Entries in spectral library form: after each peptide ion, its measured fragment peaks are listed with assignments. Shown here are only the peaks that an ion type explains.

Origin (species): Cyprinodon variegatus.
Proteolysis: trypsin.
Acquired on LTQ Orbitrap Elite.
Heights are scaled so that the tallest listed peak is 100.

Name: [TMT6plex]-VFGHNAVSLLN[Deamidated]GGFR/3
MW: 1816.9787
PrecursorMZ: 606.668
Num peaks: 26
110.071 52 imm(H)
112.087 4 imm(R-NH3)
120.081 14 imm(F)
158.092 8 y1-NH3+
175.119 10 y1+
177.102 3 internal FG-CO
187.107 4 internal VS
205.097 4 internal FG
230.077 6 internal N[Deamidated]GG
230.170 26 cleaved tag
301.243 8 a1+
305.161 6 y2-NH3+
329.239 18 b1+
419.204 8 y4-NH3+
436.231 56 y4+
476.307 13 b2+
533.328 96 b3+
534.229 4 y5-NH3+
551.257 32 y5+
642.390 66 a4+
664.337 7 y6+
670.390 100 b4+
784.430 96 b5+
855.468 36 b6+
864.454 18 y8+
963.520 8 y9+
Match probability: 99%

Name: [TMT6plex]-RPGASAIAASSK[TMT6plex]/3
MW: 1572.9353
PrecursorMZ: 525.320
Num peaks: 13
112.087 5 imm(R-NH3)
230.170 31 cleaved tag
349.711 9 b5++
376.277 13 y1+
441.772 3 b7++
463.308 26 y2+
477.289 10 b8++
550.339 42 y3+
621.376 30 y4+
692.414 34 y5+
741.459 100 a6+
752.427 35 b6-NH3+
769.451 50 b6+
Match probability: 99%

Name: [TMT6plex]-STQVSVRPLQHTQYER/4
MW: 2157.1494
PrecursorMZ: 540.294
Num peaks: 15
101.071 13 imm(Q)
110.071 77 imm(H)
175.119 26 y1+
230.170 15 cleaved tag
408.192 12 y6-H2O++
450.197 15 y3-NH3+
467.225 36 y3+
546.309 27 b3+
595.283 24 y4+
696.328 29 y5+
987.573 37 b7+
1169.716 59 a9+
1197.712 54 b9+
1297.775 100 a10+
1325.773 92 b10+
Match probability: 99%

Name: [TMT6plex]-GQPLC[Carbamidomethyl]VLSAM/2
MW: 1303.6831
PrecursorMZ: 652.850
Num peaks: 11
133.043 14 imm(C(cam))
150.058 11 y1+
221.095 5 y2+
230.170 21 cleaved tag
287.193 6 b1+
387.256 13 a2+
415.250 100 b2+
597.393 13 a4+
625.386 47 b4+
757.421 28 a5+
785.416 50 b5+
Match probability: 99%

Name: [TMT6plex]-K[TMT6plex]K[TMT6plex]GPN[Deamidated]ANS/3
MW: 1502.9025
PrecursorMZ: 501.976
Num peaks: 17
106.050 1 y1+
202.082 1 y2-H2O+
203.067 3 y2-NH3+
220.093 1 y2+
230.170 19 cleaved tag
559.432 5 a1+
587.432 1 b1+
627.363 2 internal K[TMT6plex]GPN[Deamidated]
916.689 5 a2+
917.486 1 y7+
944.686 2 b2+
973.711 6 a3+
1001.707 9 b3+
1213.786 100 b5+
1256.828 7 a6+
1284.823 6 b6+
1503.906 9 p+
Match probability: 95%